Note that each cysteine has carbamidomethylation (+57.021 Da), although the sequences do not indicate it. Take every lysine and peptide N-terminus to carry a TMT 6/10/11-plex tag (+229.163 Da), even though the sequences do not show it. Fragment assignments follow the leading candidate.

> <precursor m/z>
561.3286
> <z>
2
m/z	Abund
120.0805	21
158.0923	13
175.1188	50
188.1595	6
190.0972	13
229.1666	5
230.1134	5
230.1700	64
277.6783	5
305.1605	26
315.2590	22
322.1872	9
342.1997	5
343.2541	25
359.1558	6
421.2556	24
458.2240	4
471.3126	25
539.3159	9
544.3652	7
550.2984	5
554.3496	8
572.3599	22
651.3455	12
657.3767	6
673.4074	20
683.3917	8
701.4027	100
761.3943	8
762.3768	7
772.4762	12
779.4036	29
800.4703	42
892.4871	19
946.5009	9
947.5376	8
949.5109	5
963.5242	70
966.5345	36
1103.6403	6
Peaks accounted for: 175.1188 = y_1 +R; 322.1872 = y_2 +F; 421.2556 = y_3 +V; 550.2984 = y_4 +E; 651.3455 = y_5 +T; 779.4036 = y_6 +Q; 343.2541 = b_1 +I; 471.3126 = b_2 +Q; 572.3599 = b_3 +T; 701.4027 = b_4 +E; 800.4703 = b_5 +V; 947.5376 = b_6 +F; 158.0923 = y_1-NH3; 305.1605 = y_2-NH3; 761.3943 = y_6-H2O; 762.3768 = y_6-NH3; 554.3496 = b_3-H2O; 683.3917 = b_4-H2O; 315.2590 = a_1; 544.3652 = a_3; 673.4074 = a_4; 772.4762 = a_5; 230.1134 = internal QT; 359.1558 = internal QTE; 458.2240 = internal QTEV; 120.0805 = imm F; 230.1700 = whole tag
ID: IQTEVFR
How sure: 98%
Modifications: only the fixed ones | Chemical formula: C48[13C]4H85N12[15N]O14 | Calculated mass: 1120.6443 Da | Explained intensity: 75% | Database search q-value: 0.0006 | Precursor neutral mass: 1120.643 Da | Residues the ladder does not order: none

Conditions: Protease: trypsin. Source instrument: Orbitrap Fusion Lumos.